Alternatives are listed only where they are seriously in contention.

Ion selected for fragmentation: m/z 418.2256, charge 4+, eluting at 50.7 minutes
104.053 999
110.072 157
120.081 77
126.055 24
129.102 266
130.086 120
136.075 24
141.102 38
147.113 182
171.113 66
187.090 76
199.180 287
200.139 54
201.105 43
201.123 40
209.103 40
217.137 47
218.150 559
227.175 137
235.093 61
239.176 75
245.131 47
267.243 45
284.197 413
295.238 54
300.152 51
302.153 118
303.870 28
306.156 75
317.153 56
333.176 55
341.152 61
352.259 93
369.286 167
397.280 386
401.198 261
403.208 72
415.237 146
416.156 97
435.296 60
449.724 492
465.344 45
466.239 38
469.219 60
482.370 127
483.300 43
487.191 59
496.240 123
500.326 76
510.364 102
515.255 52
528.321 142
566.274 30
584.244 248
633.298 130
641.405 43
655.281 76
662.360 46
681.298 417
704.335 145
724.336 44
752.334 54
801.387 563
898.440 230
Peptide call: LILGLMMPPAHYDAK
How sure: 0.98
Elemental formula: C77H124N18O19S2
Theoretical neutral mass: 1668.8732 Da
Mass error: +0.1 ppm
Matched intensity: 86%
Bonds covered: 12 of 14
Protein's organism: Homo sapiens
Measured neutral mass: 1668.873 Da
Residues the ladder does not order: L3-G4
Fragment ions: 104.053: M immonium; 110.072: H immonium; 129.102: y_1-H2O; 130.086: y_1-NH3; 136.075: Y immonium; 147.113: y_1; 171.113: int LG; 199.180: a_2; 200.139: y_2-H2O; 201.123: y_2-NH3; 209.103: int AH; 217.137: int LM-CO; 218.150: y_2; 227.175: b_2; 245.131: int LM; 284.197: int ILG; 300.152: y_8 3+; 302.153: int GLM; 306.156: int PAH; 317.153: y_5 2+; 333.176: y_3; 369.286: a_4; 397.280: b_4; 401.198: y_7 2+; 403.208: int PPAH; 415.237: int LGLM; 416.156: int HYD; 449.724: y_8 2+; 469.219: int PAHY; 482.370: a_5; 487.191: int AHYD; 496.240: y_4; 510.364: b_5; 566.274: int PPAHY; 584.244: int PAHYD; 633.298: y_5; 641.405: b_6; 655.281: int PAHYDA; 681.298: int PPAHYD; 704.335: y_6; 801.387: y_7; 898.440: y_8

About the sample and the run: The sample material stems from Homo sapiens. Experimental condition: material: right atrium biopsy; clinical group: mitral valve regurgitation; fraction: 6. Enzymatic digestion was performed using trypsin. Precursors were fragmented using HCD; instrument: Q Exactive.